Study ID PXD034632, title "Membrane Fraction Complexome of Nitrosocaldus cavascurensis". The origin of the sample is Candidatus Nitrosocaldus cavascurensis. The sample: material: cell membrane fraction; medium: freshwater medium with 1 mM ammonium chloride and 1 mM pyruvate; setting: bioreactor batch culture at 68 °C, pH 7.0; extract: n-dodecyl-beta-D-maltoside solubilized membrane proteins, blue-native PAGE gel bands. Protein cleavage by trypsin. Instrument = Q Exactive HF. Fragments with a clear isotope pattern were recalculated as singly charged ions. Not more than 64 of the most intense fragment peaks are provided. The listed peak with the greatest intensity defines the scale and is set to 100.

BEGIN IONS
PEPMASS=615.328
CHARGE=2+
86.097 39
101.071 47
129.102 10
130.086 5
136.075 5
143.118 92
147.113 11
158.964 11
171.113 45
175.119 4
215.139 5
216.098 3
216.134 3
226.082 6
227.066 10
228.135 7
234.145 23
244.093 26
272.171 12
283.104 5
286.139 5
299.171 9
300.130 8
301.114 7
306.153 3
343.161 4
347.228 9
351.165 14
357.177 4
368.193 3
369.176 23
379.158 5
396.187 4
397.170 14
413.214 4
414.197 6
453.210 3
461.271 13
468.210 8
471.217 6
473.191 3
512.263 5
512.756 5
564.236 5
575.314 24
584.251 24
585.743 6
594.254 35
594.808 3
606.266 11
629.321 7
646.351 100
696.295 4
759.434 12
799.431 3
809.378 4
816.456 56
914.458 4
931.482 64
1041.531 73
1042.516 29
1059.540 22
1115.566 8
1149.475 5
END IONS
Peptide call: AVQDGIANNLSK
Confidence in the match: almost certain, 99%
Other contenders: nothing close
PTMs: none | Formula: C51H88N16O19 | Calculated monoisotopic mass: 1228.6412 Da | Matched intensity: 78% | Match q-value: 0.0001 | Protein's organism: Candidatus Nitrosocaldus
Matched peaks:
- L/I immonium, 86.097
- Q immonium, 101.071
- y1-H2O, 129.102
- y1-NH3, 130.086
- a2, 143.118
- y1, 147.113
- b2, 171.113
- internal QD-CO, 216.098
- y2-H2O, 216.134
- internal VQ, 228.135
- y2, 234.145
- internal QD, 244.093
- internal DGI, 286.139
- b3, 299.171
- internal ANN, 300.130
- internal QDG, 301.114
- internal VQD, 343.161
- y3, 347.228
- internal DGIA, 357.177
- b4-H2O, 396.187
- b4-NH3, 397.170
- internal IANN, 413.214
- b4, 414.197
- b5-H2O, 453.210
- y4, 461.271
- b5, 471.217
- y5, 575.314
- y6-NH3, 629.321
- y6, 646.351
- y7, 759.434
- y8-NH3, 799.431
- y8, 816.456
- y9-NH3, 914.458
- y9, 931.482
- y10-H2O, 1041.531
- y10-NH3, 1042.516
- y10, 1059.540